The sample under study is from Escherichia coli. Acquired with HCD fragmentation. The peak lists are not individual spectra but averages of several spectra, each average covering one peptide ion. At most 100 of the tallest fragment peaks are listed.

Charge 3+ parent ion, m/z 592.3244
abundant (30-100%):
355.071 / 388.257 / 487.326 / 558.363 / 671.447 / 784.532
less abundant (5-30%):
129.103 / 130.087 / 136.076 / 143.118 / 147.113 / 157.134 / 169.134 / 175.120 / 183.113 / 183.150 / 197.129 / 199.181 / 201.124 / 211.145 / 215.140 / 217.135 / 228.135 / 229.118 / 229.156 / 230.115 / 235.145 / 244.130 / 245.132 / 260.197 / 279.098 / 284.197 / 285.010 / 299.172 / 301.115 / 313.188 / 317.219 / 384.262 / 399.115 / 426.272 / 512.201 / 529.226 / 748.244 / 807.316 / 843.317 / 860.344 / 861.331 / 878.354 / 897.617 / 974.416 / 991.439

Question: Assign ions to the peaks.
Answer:
y1 +K: 147.113
y2 +L: 260.197
y3 +G: 317.219
y4 +A: 388.257
y5 +V: 487.326
y6 +A: 558.363
y7 +L: 671.447
y8 +I: 784.532
y9 +I: 897.617
b2 +LD: 229.118
b5 +NGE: 529.226
b7 +YD: 807.316
b8 +A: 878.354
b9 +I: 991.439
y1-H2O: 129.103
y1-NH3: 130.087
b5-NH3: 512.201
b8-H2O: 860.344
b8-NH3: 861.331
b9-NH3: 974.416
a2: 201.124
int. VAG: 228.135
int. YD: 279.098
int. LAV: 284.197
int. AVAG: 299.172
int. NGE: 301.115
imm. Y: 136.076

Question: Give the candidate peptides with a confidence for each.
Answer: LDNGEYDAIILAVAGLK
How sure: confident, 99%

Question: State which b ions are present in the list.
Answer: b2, b5, b7, b8 and b9.